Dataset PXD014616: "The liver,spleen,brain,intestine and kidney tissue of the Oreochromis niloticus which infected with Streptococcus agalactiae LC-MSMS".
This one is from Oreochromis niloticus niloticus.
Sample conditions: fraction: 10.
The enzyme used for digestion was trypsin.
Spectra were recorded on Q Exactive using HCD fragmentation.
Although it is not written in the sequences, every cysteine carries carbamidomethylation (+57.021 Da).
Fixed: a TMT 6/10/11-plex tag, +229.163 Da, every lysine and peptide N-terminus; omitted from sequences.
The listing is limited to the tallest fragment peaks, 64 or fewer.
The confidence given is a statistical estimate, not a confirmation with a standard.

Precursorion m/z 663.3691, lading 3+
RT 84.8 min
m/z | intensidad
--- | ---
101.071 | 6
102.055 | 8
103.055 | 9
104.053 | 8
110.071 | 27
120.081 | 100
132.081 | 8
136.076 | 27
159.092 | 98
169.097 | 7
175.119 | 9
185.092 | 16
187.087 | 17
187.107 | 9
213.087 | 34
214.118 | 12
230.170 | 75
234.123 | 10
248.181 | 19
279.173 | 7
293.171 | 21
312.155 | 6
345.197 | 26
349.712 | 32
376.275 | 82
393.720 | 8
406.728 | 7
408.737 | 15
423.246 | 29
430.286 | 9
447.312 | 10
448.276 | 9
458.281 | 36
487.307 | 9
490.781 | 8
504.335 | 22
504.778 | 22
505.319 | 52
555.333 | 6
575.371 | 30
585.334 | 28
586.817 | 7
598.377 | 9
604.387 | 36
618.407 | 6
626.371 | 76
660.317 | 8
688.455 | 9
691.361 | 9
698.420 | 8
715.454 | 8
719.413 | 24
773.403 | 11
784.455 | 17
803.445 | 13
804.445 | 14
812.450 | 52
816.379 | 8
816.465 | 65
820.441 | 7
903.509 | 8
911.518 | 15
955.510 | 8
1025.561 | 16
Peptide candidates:
- DLPAWVNFPDVEK - 99%
Mods: only the fixed ones
Chemical formula: C88[13C]8H144N18[15N]2O25
Theoretical neutral mass: 1987.0821 Da
Error: +1.7 ppm
Share of listed intensity explained: 64%
Protein match: Extended synaptotagmin-like protein 1b (esyt1b, A0A669E2W4)
Position in protein: 117-129
Organism: Oreochromis niloticus
Precursor neutral mass: 1987.085 Da
Residues the ladder does not order: none
Fragment ions: 376.275 [y1]; 505.319 [y2]; 604.387 [y3]; 719.413 [y4]; 816.465 [y5]; 408.737 [y5^2]; 345.197 [b1]; 458.281 [b2]; 555.333 [b3]; 626.371 [b4]; 812.450 [b5]; 911.518 [b6]; 1025.561 [b7]; 487.307 [y2-18]; 430.286 [a2]; 598.377 [a4]; 784.455 [a5]; 169.097 [internal PA]; 185.092 [internal PD-28]; 213.087 [internal PD]; 214.118 [internal VN]; 312.155 [internal PDV]; 102.055 [E immonium]; 120.081 [F immonium]; 159.092 [W immonium]; 230.170 [whole tag]
Probable second peptide in the scan: AFHIFYYMIAGAK (3+, m/z 664.04): 447.312 [y2]; 448.276 [b2]; 504.335 [y3]; 575.371 [y4]; 585.334 [b3]; 688.455 [y5]; 698.420 [b4]